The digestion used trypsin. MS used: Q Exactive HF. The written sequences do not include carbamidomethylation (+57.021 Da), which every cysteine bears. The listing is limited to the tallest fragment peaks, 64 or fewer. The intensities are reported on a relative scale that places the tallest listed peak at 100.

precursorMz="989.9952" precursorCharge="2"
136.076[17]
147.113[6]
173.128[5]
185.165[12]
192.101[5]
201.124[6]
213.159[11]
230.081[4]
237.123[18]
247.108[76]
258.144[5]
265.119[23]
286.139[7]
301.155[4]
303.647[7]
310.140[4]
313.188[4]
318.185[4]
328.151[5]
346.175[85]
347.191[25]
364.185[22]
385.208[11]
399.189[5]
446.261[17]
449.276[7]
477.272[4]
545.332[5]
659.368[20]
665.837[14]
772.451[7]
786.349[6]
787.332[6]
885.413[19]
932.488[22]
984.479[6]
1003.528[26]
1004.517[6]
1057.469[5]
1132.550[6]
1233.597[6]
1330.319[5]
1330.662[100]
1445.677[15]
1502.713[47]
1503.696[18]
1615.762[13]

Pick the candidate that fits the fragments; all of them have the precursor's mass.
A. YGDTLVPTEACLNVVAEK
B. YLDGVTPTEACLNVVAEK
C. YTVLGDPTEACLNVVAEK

C: YTVLGDPTEACLNVVAEK.

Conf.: 0.99
Fragment assignments: {"imm. Y": 136.076, "y1+": 147.113, "int TV-CO": 173.128, "int VL-CO": 185.165, "int TV": 201.124, "int VL": 213.159, "a2+": 237.123, "b2-H2O+": 247.108, "y2-H2O+": 258.144, "b2+": 265.119, "int LGD": 286.139, "int PTE-H2O": 310.140, "int NVV": 313.188, "int PTE": 328.151, "b3-H2O+": 346.175, "y3+": 347.191, "b3+": 364.185, "int VLGD": 385.208, "int PTEA": 399.189, "y4+": 446.261, "a4+": 449.276, "b4+": 477.272, "y5+": 545.332, "y6+": 659.368, "y12++": 665.837, "y7+": 772.451, "y8+": 932.488, "y9+": 1003.528, "y10+": 1132.550, "y11+": 1233.597, "y12+": 1330.662, "y13+": 1445.677, "y14+": 1502.713, "b15-NH3+": 1615.762}